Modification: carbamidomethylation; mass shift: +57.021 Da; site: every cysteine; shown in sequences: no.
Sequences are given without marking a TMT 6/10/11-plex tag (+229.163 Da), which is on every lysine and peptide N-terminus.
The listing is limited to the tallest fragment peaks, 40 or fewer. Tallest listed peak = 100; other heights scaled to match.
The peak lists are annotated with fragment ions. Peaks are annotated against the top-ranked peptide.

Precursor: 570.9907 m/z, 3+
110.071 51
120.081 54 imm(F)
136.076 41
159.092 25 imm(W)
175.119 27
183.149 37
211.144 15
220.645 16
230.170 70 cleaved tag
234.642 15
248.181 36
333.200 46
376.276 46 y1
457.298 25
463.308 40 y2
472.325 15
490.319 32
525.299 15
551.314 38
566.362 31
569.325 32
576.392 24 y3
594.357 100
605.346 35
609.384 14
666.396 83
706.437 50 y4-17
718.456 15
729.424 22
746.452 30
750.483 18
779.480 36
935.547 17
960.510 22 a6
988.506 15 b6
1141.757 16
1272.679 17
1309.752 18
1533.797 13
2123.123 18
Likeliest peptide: RDAETWFLSK (fairly confident)
Theoretical neutral mass: 1709.9507 Da
Precursor mass error: -0.2 ppm
Matched intensity: 27%
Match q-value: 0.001
Source protein: Keratin, type I cytoskeletal 16 (KRT16, P08779)
Measured neutral mass: 1709.950 Da
Order not fixed by the main ion series: R1-W6

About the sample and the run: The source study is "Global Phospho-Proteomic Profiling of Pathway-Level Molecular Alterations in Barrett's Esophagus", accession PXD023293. This sample is of Homo sapiens origin. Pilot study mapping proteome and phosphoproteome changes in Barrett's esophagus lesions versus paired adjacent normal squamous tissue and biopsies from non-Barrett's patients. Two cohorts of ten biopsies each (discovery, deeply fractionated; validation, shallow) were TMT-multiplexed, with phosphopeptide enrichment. Experimental condition: material: esophageal biopsy; multiplexed: Barrett's esophagus, paired adjacent normal and non-Barrett's control biopsies. The digesting enzyme was trypsin. Mass spectrometer used: Q Exactive HF-X. Fragment m/z values are singly charged equivalents where a charge could be assigned, and as recorded otherwise.